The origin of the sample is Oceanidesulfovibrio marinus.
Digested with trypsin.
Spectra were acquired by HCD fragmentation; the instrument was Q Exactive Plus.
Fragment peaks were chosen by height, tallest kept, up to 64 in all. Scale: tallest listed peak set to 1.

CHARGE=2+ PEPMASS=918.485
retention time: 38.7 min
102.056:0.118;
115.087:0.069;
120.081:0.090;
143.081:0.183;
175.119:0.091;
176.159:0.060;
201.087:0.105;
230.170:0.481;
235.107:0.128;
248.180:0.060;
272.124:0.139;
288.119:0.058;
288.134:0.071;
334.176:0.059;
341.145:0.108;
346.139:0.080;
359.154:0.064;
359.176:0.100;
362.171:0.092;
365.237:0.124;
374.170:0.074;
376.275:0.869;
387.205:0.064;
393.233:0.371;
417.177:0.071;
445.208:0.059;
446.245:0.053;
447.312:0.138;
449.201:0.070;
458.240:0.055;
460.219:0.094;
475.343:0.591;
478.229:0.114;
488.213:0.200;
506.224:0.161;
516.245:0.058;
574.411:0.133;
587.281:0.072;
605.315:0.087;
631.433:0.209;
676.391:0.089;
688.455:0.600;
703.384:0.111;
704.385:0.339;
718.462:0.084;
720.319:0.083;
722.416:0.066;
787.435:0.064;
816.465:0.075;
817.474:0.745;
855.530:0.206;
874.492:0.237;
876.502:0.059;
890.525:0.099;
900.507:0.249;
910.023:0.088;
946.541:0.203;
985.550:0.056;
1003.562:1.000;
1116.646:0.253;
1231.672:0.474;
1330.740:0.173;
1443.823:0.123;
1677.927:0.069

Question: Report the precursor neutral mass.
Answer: 1834.955 Da. Working: subtract the proton mass 1.00728 from the m/z, then multiply by 2.

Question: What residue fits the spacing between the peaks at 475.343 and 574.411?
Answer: Gap of 99.068 observed, consistent with residue mass 99.068 for valine (V).

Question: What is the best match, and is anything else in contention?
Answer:
#1 AAESFVDLGEEGGVVK(tmt) [99%]

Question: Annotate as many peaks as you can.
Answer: 102.056 is immonium E | 115.087 is a2 | 120.081 is immonium F | 143.081 is b2 | 201.087 is internal AE | 230.170 is whole tag | 235.107 is internal SF | 272.124 is b3 | 288.119 is internal AES | 334.176 is internal SFV | 341.145 is b4-H2O | 359.154 is b4 | 362.171 is internal FVD | 376.275 is y1 | 449.201 is internal SFVD | 475.343 is y2 | 478.229 is a5 | 488.213 is b5-H2O | 506.224 is b5 | 574.411 is y3 | 587.281 is b6-H2O | 631.433 is y4 | 688.455 is y5 | 720.319 is b7 | 946.541 is y7 | 985.550 is y8-H2O | 1003.562 is y8 | 1116.646 is y9 | 1231.672 is y10 | 1330.740 is y11